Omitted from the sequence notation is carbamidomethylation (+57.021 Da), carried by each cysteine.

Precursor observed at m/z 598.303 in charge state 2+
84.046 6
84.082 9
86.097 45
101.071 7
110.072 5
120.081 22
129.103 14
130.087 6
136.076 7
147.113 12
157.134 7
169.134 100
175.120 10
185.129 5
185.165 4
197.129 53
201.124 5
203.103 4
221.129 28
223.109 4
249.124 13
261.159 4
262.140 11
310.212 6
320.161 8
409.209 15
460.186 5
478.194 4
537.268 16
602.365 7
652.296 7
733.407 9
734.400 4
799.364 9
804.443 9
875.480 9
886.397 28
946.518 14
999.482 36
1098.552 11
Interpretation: PVLSFDGAFDK [0.99]
Modified residues: none
Calculated monoisotopic mass: 1194.5921 Da
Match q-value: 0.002
Source protein: Brix domain-containing protein (FUG_LOCUS72809, A0A4U9EJ94)
Position in protein: 132-142
Precursor neutral mass: 1194.591 Da
Order not shown by the fragments: G7-A8
Explained peaks: 169.134: a2; 197.129: b2; 86.097: imm L/I; 999.482: y9; 886.397: y8; 120.081: imm F; 537.268: y5; 409.209: y3; 129.103: y1-H2O; 147.113: y1; 1098.552: y10; 262.140: y2; 84.082: imm K-NH3; 799.364: y7; 652.296: y6; 310.212: b3; 130.087: y1-NH3; 201.124: int(LS)

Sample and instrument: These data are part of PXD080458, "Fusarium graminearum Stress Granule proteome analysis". Source organism: Fusarium graminearum. Cleavage enzyme: trypsin. Acquisition instrument: Q Exactive.